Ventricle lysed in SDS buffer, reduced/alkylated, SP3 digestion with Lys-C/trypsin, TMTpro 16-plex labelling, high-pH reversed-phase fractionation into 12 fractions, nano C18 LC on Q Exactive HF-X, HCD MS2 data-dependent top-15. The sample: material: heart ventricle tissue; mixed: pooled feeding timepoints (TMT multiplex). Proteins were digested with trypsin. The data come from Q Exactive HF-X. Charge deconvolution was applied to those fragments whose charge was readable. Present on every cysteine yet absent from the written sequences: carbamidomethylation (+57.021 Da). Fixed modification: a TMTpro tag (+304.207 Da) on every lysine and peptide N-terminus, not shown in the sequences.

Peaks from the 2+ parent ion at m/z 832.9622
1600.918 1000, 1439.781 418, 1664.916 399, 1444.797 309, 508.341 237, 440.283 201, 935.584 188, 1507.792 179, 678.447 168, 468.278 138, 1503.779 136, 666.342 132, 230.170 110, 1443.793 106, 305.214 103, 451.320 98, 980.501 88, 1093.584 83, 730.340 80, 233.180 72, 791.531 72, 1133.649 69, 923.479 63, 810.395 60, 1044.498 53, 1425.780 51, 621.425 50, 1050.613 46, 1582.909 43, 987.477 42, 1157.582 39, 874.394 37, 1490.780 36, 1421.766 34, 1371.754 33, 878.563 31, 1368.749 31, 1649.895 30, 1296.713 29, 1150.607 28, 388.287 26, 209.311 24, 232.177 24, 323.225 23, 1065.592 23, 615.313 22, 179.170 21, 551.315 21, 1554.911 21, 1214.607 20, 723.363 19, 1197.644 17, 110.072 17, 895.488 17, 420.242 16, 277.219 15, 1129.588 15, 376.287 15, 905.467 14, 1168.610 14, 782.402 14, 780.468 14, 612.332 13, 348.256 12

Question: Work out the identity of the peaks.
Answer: y(1) at 451.32, y(2) at 508.34, y(3) at 621.43, y(4) at 678.45, y(5) at 791.53, y(6) at 878.56, y(7) at 935.58, y(8) at 1050.61, y(9) at 1197.64, b(1) at 468.28, b(2) at 615.31, b(3) at 730.34, b(5) at 874.39, b(6) at 987.48, b(7) at 1044.50, b(8) at 1157.58, b(9) at 1214.61, y(9)-CH4SO at 1133.65, b(2)-CH4SO at 551.32, b(3)-CH4SO at 666.34, b(4)-CH4SO at 723.36, b(5)-CH4SO at 810.40, b(6)-CH4SO at 923.48, b(7)-CH4SO at 980.50, b(8)-CH4SO at 1093.58, b(9)-CH4SO at 1150.61, a(1) at 440.28, a(8) at 1129.59, p at 1664.92, intact tag at 305.21

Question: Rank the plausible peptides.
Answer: YM[Oxidation]DGSLGIGK, very strong, 99%

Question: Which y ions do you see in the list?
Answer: y1, y2, y3, y4, y5, y6, y7, y8 and y9.